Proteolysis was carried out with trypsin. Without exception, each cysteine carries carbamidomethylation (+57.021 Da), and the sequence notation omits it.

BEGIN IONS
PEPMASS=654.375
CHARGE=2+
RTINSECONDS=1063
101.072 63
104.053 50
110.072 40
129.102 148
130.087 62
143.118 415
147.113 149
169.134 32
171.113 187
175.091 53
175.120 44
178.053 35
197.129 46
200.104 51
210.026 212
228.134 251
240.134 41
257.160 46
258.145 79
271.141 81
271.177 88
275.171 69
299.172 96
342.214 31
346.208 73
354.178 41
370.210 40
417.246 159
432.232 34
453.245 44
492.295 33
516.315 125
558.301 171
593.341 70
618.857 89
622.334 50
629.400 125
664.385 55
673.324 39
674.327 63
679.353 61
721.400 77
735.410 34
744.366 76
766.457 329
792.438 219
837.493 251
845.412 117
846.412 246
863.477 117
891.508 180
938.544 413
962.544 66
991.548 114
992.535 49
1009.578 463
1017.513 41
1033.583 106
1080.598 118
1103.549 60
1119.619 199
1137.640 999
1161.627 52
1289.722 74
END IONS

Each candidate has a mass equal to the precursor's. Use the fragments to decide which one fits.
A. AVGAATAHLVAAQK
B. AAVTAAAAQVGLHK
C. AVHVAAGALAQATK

Answer A: AVGAATAHLVAAQK. Series b and y, matched ions: 21 for A, 3 for B and 5 for C.

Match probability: 99%
Labelled peaks: 1137.640 is y12 | 1009.578 is y10 | 143.118 is a2 | 938.544 is y9 | 766.457 is y7 | 228.134 is b3 | 837.493 is y8 | 792.438 is b9 | 1119.619 is y12-H2O | 171.113 is b2 | 891.508 is b10 | 417.246 is y4 | 147.113 is y1 | 129.102 is y1-H2O | 629.400 is y6 | 516.315 is y5 | 1033.583 is b12 | 299.172 is b4 | 618.857 is y13²⁺ | 271.177 is a4 | 271.141 is AAQ internal | 258.145 is y2-NH3 | 346.208 is y3 | 275.171 is y2 | 962.544 is b11 | 101.072 is imm Q | 130.087 is y1-NH3 | 679.353 is b8 | 200.104 is AQ internal | 257.160 is y2-H2O | 453.245 is b6-H2O | 370.210 is b5 | 110.072 is imm H | 342.214 is a5
Apparently also in the isolation window: MASGITADGPGATR [z=2] - 175.120 is y1 | 558.301 is y6 | 673.324 is y7 | 744.366 is y8 | 845.412 is y9